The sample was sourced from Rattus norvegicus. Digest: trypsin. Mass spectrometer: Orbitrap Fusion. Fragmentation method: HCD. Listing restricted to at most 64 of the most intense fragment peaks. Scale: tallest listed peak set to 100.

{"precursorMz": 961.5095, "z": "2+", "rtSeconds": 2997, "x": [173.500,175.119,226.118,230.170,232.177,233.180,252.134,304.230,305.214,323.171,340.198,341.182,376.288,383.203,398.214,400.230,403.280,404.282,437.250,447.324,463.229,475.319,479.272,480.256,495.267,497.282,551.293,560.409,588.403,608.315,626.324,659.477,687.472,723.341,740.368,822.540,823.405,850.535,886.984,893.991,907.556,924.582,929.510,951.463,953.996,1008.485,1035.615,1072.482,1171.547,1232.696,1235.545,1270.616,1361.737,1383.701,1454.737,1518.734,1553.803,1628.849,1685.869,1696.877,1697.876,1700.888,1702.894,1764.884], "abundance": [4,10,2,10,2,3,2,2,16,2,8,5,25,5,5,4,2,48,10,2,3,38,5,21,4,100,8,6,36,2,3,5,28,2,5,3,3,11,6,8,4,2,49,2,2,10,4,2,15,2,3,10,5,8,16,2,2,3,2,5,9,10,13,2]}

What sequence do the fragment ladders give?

Since the precursor at m/z 961.5095 has charge 2+, its neutral mass is 1921.004 Da.

The y ions, taken from the C-terminus, build up from water plus a proton (19.018):
y1 175.119: +156.101 = R
y? 400.230: +225.111 = a gap, perhaps P + Q
y? 497.282: +97.052 = P
y? 626.324: +129.042 = E
y? 740.368: +114.044 = N
y? 1072.482: +332.114 = an unread stretch
y? 1235.545: +163.063 = Y
y? 1518.734: +283.189 = an unread stretch
End of the y ladder to MH+: 403.28 = V with the terminal +304.21

b series, read from the N-terminus, beginning at a proton (1.007):
b1 404.282: +403.275 = V with the terminal +304.21
b2 475.319: +71.037 = A
b3 588.403: +113.084 = L/I
b4 687.472: +99.069 = V
b5 850.535: +163.063 = Y
b6 907.556: +57.021 = G
b7 1035.615: +128.059 = Q

Joining the ladders at b 1035.615 and y 740.368: 147.04 = M(+15.99)

Combined: [TMTpro]-VALVYGQM[Oxidation]NEP(225.111 Da)R. These steps give only the mass of each gap. L = Leu or Ile.

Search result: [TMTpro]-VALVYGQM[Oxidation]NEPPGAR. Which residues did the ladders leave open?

PGA weighs 225.111, for the gap of 225.111.
Total: 1921.005 Da calculated, 1921.004 Da from the precursor.

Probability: 99%
Fragment assignments: 497.282 y5; 929.510 precursor-CH4SO²⁺; 404.282 b1; 475.319 b2; 588.403 b3; 687.472 b4; 376.288 a1; 480.256 y5-NH3; 305.214 intact tag; 1454.737 y14-CH4SO; 1171.547 y11-CH4SO; 850.535 b5; 1008.485 y10-CH4SO; 175.119 y1; 1270.616 y12-CH4SO; 1383.701 y13-CH4SO; 560.409 a3; 383.203 y4-NH3; 740.368 y7; 1361.737 b10-CH4SO; 659.477 a4; 400.230 y4; 1035.615 b7; 907.556 b6; 823.405 y8-CH4SO; 1235.545 y11; 626.324 y6; 822.540 a5; 323.171 internal-PPGA; 447.324 a2; 1072.482 y10; 1518.734 y14; 951.463 y9-CH4SO; 1232.696 b9-CH4SO; 608.315 y6-H2O; 226.118 internal-PGA; 723.341 y7-NH3; 252.134 internal-PPG